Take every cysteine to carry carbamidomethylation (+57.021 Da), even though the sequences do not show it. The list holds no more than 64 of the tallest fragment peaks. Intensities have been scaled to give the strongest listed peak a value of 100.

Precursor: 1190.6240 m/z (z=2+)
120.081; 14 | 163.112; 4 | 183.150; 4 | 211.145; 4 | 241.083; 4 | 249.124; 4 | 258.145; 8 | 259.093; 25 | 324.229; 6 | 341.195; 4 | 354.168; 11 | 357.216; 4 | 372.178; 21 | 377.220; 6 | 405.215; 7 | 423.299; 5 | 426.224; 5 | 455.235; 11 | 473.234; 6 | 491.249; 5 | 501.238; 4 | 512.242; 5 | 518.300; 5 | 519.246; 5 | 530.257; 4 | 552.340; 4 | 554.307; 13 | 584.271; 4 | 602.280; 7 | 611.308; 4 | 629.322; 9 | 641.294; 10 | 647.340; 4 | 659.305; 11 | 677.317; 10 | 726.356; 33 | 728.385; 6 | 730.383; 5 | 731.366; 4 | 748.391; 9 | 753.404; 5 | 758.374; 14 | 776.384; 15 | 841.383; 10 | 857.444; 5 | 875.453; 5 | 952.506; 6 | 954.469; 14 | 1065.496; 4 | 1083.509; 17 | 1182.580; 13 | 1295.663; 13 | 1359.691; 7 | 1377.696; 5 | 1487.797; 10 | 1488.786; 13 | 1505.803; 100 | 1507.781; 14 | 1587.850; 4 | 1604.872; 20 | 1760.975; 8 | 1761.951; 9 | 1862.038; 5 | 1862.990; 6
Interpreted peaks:
m/z 341.195: y3
m/z 455.235: y4
m/z 554.307: y5
m/z 726.356: y7
m/z 841.383: y8
m/z 954.469: y9
m/z 1083.509: y10
m/z 1182.580: y11
m/z 1295.663: y12
m/z 1505.803: y14
m/z 753.404: y14^2+
m/z 1604.872: y15
m/z 1760.975: y17
m/z 259.093: b2
m/z 372.178: b3
m/z 519.246: b4
m/z 677.317: b6
m/z 776.384: b7
m/z 875.453: b8
m/z 1065.496: y10-18
m/z 1487.797: y14-18
m/z 1488.786: y14-17
m/z 1587.850: y15-17
m/z 241.083: b2-18
m/z 354.168: b3-18
m/z 501.238: b4-18
m/z 602.280: b5-18
m/z 659.305: b6-18
m/z 758.374: b7-18
m/z 857.444: b8-18
m/z 491.249: a4
m/z 748.391: a7
m/z 183.150: internal PI-28
m/z 211.145: internal PI
m/z 249.124: internal FT
m/z 258.145: internal TGV
m/z 324.229: internal PIL
m/z 357.216: internal TGVV
m/z 405.215: internal FTGV
m/z 423.299: internal VPIL
m/z 552.340: internal PILVE
m/z 120.081: immonium F
Matches:
  EELFTGVVPILVELDGDVNGHK (99%)
Chemical formula: C107H170N26O35 | Theoretical neutral mass: 2379.2322 Da | Mass error: +0.5 ppm | Matched intensity: 79% | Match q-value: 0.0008 | Source protein: Green fluorescent protein (GFP, P42212) | Position in protein: 5-26 | Species: Aequorea victoria | Measured neutral mass: 2379.233 Da | Specificity: one end was not made by the enzyme | Order not fixed by the main ion series: P9-I10, G16-D17, G20-K22

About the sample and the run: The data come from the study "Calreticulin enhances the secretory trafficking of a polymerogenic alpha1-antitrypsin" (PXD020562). Derived from Homo sapiens. The sample: strain: Huh7.5; material: hepatoma cells; treatment: transfected with eYFP-ATZ; extract: GFP-Trap pull-down of eYFP-ATZ. Protein digestion was performed with trypsin. MS/MS fragmentation: HCD.